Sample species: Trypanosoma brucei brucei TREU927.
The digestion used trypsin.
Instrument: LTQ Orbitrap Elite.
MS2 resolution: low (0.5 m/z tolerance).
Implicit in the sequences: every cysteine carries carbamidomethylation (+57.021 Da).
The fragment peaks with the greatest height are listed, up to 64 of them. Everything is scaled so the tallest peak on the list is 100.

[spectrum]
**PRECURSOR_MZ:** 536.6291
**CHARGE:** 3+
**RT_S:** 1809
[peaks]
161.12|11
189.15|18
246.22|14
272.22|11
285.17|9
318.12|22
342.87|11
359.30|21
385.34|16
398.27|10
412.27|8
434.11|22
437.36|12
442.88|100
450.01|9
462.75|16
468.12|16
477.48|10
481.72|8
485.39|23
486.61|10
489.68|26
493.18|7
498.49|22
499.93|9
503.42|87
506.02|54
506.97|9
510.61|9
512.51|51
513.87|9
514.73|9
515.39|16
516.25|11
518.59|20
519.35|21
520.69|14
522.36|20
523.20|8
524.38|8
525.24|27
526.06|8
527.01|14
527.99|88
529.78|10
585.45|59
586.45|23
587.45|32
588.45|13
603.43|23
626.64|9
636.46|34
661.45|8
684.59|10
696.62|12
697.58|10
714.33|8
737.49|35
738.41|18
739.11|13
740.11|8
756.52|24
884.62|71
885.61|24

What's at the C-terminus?
That is arginine (R).

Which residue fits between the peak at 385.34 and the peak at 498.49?
They sit 113.15 apart, and that matches leucine or isoleucine (L/I) (residue mass 113.08).

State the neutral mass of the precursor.
1606.865 Da; that is (m/z − 1.00728) times 3.

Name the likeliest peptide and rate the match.
1. THVLEENTVSIIPR | 99%

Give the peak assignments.
272.22 -> y2, 385.34 -> y3, 498.49 -> y4, 585.45 -> y5, 684.59 -> y6, 342.87 -> y6 2+, 514.73 -> y9 2+, 412.27 -> b7 2+, 462.75 -> b8 2+, 512.51 -> b9 2+, 503.42 -> b9-H2O 2+ or y13 3+, 586.45 -> y5 iso1

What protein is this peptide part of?
Uncharacterized protein (Tb09.160.4750, Q38ET1), residues 72 to 85.

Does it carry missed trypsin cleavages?
No missed sites.